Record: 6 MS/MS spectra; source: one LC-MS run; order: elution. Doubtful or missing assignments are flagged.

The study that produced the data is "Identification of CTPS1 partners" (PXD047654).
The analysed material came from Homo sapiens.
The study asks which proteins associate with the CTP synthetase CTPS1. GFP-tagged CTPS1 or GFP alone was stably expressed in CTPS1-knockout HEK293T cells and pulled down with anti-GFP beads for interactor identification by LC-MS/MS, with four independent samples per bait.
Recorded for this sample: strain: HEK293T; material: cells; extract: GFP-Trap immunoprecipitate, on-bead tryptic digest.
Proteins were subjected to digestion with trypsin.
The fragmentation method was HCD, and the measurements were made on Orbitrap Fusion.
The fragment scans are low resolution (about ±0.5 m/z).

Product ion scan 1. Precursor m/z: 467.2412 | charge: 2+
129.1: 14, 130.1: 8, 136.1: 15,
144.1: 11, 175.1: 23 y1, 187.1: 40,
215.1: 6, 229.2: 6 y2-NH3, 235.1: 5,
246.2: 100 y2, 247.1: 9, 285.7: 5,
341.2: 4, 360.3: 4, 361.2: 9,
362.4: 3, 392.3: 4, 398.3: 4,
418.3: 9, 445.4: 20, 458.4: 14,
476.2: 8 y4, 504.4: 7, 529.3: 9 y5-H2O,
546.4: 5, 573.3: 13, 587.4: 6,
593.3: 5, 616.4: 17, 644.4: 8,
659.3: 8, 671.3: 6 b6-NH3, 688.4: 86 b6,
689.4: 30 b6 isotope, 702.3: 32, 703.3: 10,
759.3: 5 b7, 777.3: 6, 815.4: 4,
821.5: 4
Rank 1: [+42.0106]-MGRAMVAR
Confidence: 65%
Not ruled out: LTRSDEGR [15%]; something unlisted [20%]
The fragments do not clearly separate these candidates.

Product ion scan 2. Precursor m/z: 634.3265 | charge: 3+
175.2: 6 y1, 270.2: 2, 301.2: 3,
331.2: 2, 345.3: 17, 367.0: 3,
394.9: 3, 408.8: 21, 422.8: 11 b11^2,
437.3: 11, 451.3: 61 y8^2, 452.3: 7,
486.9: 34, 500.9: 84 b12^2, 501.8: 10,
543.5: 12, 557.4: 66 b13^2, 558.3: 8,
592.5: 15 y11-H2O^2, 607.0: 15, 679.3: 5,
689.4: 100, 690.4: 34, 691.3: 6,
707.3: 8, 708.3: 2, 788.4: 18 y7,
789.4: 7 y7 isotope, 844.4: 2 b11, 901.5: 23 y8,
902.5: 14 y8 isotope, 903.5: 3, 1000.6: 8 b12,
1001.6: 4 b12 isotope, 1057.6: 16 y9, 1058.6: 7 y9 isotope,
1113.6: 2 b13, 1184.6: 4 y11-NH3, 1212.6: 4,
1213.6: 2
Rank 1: MPGGGASAASGRLLTAAEQR
Confidence: 50%
Not ruled out: DSKVGAASGQSPTGRDAAPK picked at isotope +1 [20%]; something unlisted [30%]
The fragments do not clearly separate these candidates.

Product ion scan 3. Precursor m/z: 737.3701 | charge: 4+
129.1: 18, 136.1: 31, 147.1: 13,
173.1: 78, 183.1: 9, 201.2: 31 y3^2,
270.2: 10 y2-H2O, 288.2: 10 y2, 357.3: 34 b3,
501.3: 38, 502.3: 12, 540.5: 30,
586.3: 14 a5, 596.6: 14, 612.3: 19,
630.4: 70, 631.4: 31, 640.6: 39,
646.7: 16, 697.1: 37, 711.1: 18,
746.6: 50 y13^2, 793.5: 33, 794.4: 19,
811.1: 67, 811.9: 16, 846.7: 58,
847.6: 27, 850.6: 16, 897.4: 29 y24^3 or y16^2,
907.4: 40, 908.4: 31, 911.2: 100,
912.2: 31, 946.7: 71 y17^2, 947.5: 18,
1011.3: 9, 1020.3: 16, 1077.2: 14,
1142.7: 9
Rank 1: AWVKETPRSVPGFNPDSMCESQVIIR
Confidence: 55%
Not ruled out: something unlisted [45%]

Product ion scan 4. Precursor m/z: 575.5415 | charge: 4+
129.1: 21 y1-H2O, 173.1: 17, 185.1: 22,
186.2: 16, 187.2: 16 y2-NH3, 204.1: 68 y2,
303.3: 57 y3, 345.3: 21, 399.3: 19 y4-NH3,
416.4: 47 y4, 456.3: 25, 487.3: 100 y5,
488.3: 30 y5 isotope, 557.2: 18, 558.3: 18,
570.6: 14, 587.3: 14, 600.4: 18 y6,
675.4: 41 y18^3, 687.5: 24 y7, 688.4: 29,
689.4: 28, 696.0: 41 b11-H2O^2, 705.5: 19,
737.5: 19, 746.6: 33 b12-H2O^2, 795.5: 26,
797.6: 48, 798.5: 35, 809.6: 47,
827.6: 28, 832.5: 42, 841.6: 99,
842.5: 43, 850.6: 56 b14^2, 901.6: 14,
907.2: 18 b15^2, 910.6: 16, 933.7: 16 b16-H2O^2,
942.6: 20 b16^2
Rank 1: EM[+15.9949]ADRYDRLLETCSIALVGK
Confidence: 90%
Theoretical neutral mass: 2298.1348 Da
Error: +0.9 ppm
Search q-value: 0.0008
Organism: Homo sapiens
Order taken from the database: E1-M2, A3-C13, G19-K20

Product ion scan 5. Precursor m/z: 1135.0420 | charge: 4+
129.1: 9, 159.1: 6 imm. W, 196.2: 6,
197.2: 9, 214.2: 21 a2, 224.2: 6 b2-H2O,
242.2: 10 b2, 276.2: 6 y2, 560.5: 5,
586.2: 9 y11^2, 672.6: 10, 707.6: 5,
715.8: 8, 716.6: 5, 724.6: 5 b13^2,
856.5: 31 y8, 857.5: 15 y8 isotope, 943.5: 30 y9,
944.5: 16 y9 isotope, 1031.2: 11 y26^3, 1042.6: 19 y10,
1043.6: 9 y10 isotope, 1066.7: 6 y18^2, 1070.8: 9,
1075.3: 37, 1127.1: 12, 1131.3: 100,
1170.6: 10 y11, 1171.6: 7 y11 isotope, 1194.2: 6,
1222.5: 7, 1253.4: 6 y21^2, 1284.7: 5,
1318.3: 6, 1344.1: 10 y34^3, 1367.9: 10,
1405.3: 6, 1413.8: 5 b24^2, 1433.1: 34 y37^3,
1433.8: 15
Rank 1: QLPVAHRPSVFQSPDEDEEEDYEQWLEIKVSPPEGAETR
Confidence: 90%
Theoretical neutral mass: 4536.1357 Da
Error: +0.7 ppm
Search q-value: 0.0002
Organism: Homo sapiens
Order taken from the database: Q1-L2, P3-A5, H6-S13, P14-E18, E19-D21, Y22-Q24, W25-I28, P32-E37, T38-R39

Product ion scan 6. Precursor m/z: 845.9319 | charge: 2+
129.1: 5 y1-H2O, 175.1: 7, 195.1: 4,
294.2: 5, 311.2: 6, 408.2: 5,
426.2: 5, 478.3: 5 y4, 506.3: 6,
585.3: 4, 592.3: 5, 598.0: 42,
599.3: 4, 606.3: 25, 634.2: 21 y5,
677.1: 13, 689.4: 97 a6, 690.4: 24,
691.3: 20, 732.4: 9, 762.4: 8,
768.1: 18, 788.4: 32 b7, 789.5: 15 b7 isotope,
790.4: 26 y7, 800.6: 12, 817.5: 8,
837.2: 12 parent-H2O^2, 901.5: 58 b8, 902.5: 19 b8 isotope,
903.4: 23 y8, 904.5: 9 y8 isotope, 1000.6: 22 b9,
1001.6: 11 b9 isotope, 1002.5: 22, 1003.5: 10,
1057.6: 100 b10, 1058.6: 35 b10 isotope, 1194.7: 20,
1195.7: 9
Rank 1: LECELEALVGRMEAK
Confidence: 90%
Theoretical neutral mass: 1689.8430 Da
Error: +3.7 ppm
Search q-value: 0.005
Organism: Homo sapiens
Order taken from the database: L1-A7, M12-K15